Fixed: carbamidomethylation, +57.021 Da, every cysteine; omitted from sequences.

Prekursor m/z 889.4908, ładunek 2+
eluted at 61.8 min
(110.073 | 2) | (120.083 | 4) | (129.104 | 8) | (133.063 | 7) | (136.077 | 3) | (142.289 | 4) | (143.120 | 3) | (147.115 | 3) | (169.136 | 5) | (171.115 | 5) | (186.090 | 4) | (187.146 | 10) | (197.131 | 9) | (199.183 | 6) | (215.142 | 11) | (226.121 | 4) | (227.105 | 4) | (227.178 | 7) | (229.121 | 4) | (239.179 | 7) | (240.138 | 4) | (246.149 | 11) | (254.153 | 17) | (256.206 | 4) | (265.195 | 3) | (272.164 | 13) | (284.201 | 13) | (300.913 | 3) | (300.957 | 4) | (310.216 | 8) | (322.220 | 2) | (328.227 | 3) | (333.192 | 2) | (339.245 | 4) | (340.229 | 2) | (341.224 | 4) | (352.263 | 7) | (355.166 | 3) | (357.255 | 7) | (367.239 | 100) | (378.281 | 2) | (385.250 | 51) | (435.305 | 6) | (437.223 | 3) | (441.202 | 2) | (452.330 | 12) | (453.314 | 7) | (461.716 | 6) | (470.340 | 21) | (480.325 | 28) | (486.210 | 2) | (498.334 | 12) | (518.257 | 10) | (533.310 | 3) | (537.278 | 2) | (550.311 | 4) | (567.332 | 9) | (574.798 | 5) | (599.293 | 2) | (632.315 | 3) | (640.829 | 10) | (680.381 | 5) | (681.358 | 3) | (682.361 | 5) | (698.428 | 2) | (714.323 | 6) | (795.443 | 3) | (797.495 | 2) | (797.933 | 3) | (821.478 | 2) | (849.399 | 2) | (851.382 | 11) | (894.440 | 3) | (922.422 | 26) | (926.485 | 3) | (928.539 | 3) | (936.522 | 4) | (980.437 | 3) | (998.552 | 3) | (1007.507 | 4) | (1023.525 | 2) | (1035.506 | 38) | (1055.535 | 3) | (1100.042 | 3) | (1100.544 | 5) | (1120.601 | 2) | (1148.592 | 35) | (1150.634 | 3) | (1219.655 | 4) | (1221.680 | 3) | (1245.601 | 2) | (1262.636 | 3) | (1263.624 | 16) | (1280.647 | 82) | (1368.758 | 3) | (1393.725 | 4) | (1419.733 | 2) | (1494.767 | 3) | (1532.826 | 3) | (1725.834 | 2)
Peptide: LGITIPQEMLDHAIIN
Certainty: 99%
Competing matches: n/a
Modifications: none; Formula: C79H132N20O24S; Bonds covered: 12 of 15; Neutral mass: 1776.967 Da; Order not shown by the fragments: L1-G2, P6-Q7, H12-A13
Fragment assignments: 367.239 is b4-H2O, 1280.647 is y11, 385.250 is b4, 480.325 is b5-H2O, 470.340 is a5, 254.153 is int. GIT-H2O, 1263.624 is y11-NH3, 272.164 is int. GIT, 284.201 is b3, 498.334 is b5, 246.149 is y2, 215.142 is int. IT, 187.146 is int. IT-CO, 640.829 is y11^2, 197.131 is int. IT-H2O, 567.332 is y5, 310.216 is int. ITI-H2O, 133.063 is y1, 227.178 is int. II, 357.255 is a4, 714.323 is int. PQEMLD, 199.183 is int. II-CO, 171.115 is b2, 682.361 is y6, 1393.725 is y12, 256.206 is a3, 229.121 is y2-NH3, 550.311 is y5-NH3, 226.121 is int. PQ, 341.224 is y3-H2O, 1494.767 is y13, 437.223 is int. LDHA, 355.166 is int. PQE, 926.485 is y8, 1262.636 is y11-H2O, 632.315 is y11-NH3^2, 328.227 is int. ITI, 795.443 is y7, 1532.826 is b14, 1055.535 is y9, 143.120 is a2, 599.293 is int. PQEML, 1419.733 is b13, 110.073 is imm. H, 486.210 is int. PQEM

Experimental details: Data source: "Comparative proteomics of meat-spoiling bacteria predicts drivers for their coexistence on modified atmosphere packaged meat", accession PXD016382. Sample details: material: bacterial cells; medium: meat simulation medium; time: exponential growth phase. Protease for the digest: trypsin. The instrument was Q Exactive HF-X, and the fragmentation method was HCD.